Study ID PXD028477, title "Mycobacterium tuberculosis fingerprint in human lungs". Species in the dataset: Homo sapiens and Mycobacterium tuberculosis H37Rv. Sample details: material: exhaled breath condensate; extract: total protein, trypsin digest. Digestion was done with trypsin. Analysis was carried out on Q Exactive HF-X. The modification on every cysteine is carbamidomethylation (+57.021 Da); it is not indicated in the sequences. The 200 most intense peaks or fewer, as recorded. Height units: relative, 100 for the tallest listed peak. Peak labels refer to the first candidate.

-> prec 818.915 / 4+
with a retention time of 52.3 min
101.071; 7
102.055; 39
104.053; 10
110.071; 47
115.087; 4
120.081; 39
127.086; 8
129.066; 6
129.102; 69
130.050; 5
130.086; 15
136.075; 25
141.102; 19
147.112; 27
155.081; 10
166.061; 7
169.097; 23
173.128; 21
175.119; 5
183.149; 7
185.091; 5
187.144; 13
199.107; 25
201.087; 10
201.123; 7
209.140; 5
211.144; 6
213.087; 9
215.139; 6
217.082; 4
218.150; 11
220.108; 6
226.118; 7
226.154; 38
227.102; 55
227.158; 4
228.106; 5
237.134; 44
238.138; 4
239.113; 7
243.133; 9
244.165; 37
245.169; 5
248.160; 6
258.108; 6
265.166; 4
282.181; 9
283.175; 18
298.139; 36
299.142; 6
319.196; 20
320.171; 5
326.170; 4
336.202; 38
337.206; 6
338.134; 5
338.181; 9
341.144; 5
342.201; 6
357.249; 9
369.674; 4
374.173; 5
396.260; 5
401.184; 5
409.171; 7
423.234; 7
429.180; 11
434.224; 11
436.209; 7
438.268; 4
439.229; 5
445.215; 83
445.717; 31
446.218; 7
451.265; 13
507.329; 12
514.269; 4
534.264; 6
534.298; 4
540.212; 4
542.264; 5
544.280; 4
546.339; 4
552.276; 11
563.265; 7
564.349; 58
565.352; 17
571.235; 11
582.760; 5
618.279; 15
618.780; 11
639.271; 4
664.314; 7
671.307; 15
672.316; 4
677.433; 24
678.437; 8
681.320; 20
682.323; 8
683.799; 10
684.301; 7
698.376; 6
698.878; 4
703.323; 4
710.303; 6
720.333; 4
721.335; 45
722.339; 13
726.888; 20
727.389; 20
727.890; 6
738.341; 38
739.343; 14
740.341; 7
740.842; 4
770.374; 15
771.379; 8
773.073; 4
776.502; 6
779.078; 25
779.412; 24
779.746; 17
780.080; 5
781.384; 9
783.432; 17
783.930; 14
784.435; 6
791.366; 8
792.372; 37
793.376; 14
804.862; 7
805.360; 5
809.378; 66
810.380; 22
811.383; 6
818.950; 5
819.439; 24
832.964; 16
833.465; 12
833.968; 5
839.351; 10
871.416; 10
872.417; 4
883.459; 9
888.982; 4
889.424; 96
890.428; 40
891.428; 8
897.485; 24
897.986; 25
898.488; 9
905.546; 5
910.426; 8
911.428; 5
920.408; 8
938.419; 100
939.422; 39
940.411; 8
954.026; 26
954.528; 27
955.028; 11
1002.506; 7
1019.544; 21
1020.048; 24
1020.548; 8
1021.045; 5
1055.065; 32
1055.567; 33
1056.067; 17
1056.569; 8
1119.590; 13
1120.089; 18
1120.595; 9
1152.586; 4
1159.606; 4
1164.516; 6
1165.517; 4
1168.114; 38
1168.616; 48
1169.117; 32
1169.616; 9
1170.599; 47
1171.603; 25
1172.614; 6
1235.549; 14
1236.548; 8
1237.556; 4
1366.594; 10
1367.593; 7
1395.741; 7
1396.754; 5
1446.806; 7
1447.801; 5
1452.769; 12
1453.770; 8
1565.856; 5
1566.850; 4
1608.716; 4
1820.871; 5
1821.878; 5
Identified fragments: y1 = 147.11, y2 = 218.15, y3 = 319.20, y4 = 434.22, y5 = 563.27, y6 = 664.31, y7 = 721.34, y8 = 792.37, y9 = 889.42, y9(2+) = 445.22, y10 = 1002.51, y12 = 1170.60, y14 = 1395.74, y14(2+) = 698.38, y15 = 1452.77, y15(2+) = 726.89, y16 = 1565.86, y16(2+) = 783.43, y17(2+) = 832.96, y18(2+) = 897.49, y19(2+) = 954.03, y20(2+) = 1019.54, y21(2+) = 1055.07, y22(2+) = 1119.59, y23(2+) = 1168.11, y23(3+) = 779.08, b2 = 237.13, b3 = 336.20, b4 = 423.23, b5 = 552.28, b6 = 681.32, b7 = 738.34, b7(2+) = 369.67, b8 = 809.38, b9 = 938.42, b11 = 1164.52, b11(2+) = 582.76, b12 = 1235.55, b12(2+) = 618.28, b13 = 1366.59, b13(2+) = 683.80, b15 = 1608.72, b15(2+) = 804.86, b17 = 1820.87, y1-18 = 129.10, y1-17 = 130.09, y2-17 = 201.12, y7-18 = 703.32, y9-18 = 871.42, y9-18(2+) = 436.21, y12-18 = 1152.59, y23-17(2+) = 1159.61, b5-18 = 534.26, b7-18 = 720.33, b8-18 = 791.37, b9-18 = 920.41, a2 = 209.14, a8 = 781.38, a9 = 910.43, GA-28 internal = 101.07, GP-28 internal = 127.09, GA internal = 129.07, PA-28 internal = 141.10, GP internal = 155.08, PA internal = 169.10, LP-28 internal = 183.15, EP-28 internal = 199.11, AE internal = 201.09, LP internal = 211.14, LE-28 internal = 215.14, SE internal = 217.08, PAG internal = 226.12, PK internal = 226.15, EP internal = 227.10, LE internal = 243.13, EGA internal = 258.11, PAL internal = 282.18, GPK internal = 283.18, AEP internal = 298.14, LEV internal = 342.20, MLE internal = 374.17, LGPK internal = 396.26, PEAM internal = 429.18, PKPAL internal = 507.33, PEAML internal = 542.26, PAGTED internal = 571.24, PEAMLE internal = 671.31, immonium E = 102.06, immonium M = 104.05, immonium H = 110.07, PK internal 13C = 227.16, EP internal 13C = 228.11, b2 13C = 238.14, AEP internal 13C = 299.14, b3 13C = 337.21, y9(2+) 13C = 445.72, y9(2+) 13C2 = 446.22, b12(2+) 13C = 618.78, PEAMLE internal 13C = 672.32, b6 13C = 682.32, b13(2+) 13C = 684.30, y14(2+) 13C = 698.88, y7 13C = 722.34, y15(2+) 13C = 727.39, y15(2+) 13C2 = 727.89, b7 13C = 739.34, b7 13C2 = 740.34, y23(3+) 13C = 779.41, y23(3+) 13C2 = 779.75, y23(3+) 13C3 = 780.08, y16(2+) 13C = 783.93, y16(2+) 13C2 = 784.44, y8 13C = 793.38, b15(2+) 13C = 805.36, b8 13C = 810.38, b8 13C2 = 811.38, y17(2+) 13C = 833.47, y17(2+) 13C2 = 833.97, y9-18 13C = 872.42, y9 13C = 890.43, y9 13C2 = 891.43, y18(2+) 13C = 897.99, y18(2+) 13C2 = 898.49, a9 13C = 911.43, b9 13C = 939.42, y19(2+) 13C = 954.53, y19(2+) 13C2 = 955.03, y20(2+) 13C = 1020.05, y20(2+) 13C2 = 1020.55, y20(2+) 13C3 = 1021.05, y21(2+) 13C = 1055.57, y21(2+) 13C2 = 1056.07, y21(2+) 13C3 = 1056.57, y22(2+) 13C = 1120.09, y22(2+) 13C2 = 1120.60, b11 13C = 1165.52, y23(2+) 13C = 1168.62, y23(2+) 13C2 = 1169.12, y23(2+) 13C3 = 1169.62, y12 13C = 1171.60, y12 13C2 = 1172.61, b12 13C = 1236.55, b12 13C2 = 1237.56, b13 13C = 1367.59, y14 13C = 1396.75, y15 13C = 1453.77, y16 13C = 1566.85, b17 13C = 1821.88
ID: VHVSEEGAEPEAMLEVLGPKPALPAGTEDTAK [secure, 99%]
Calculated monoisotopic mass: 3271.6282 Da | Bonds covered: 28 of 31 | Protein match: Gelsolin (GSN, Q3SX14) | Taxon: Bos taurus